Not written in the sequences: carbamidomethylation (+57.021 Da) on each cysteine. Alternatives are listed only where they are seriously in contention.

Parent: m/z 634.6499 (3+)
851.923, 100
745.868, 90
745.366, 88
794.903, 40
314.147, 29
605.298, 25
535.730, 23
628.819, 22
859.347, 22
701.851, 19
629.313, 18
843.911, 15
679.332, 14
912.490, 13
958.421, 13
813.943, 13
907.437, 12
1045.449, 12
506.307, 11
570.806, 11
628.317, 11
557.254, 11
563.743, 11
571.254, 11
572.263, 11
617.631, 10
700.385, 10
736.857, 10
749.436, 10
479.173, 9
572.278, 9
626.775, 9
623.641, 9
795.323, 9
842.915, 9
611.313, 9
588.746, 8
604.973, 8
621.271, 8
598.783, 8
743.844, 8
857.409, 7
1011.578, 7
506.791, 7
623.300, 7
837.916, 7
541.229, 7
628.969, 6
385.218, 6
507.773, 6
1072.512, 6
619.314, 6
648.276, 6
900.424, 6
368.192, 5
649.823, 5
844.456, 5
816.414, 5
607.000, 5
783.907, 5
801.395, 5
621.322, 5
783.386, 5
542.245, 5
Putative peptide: AQNVSFDEVYDKFALR - 0.99
Elemental formula: C86H128N22O27
Backbone bonds with an ion: 9 of 15
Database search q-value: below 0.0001
Observed mass: 1900.928 Da
Peak annotations:
- 314.15: b3+
- 479.17: SFDE internal
- 506.31: y4+
- 570.81: y9++
- 619.31: y10-H2O++
- 628.32: y10++
- 628.97: p-NH3+++
- 701.85: y11++
- 736.86: y12-NH3++
- 745.37: y12++
- 745.87: y12++ 13C
- 749.44: y6+
- 794.90: y13++
- 842.92: y14-H2O++
- 851.92: y14++
- 907.44: y15-NH3++
- 912.49: y7+

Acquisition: The sample analysed here came from Flavobacterium sp. F52. Sample conditions: strain: DSM2064 (UW101); material: whole cells; medium: minimal A medium with glucose. Protein digestion was performed with trypsin. Measured on Orbitrap Fusion.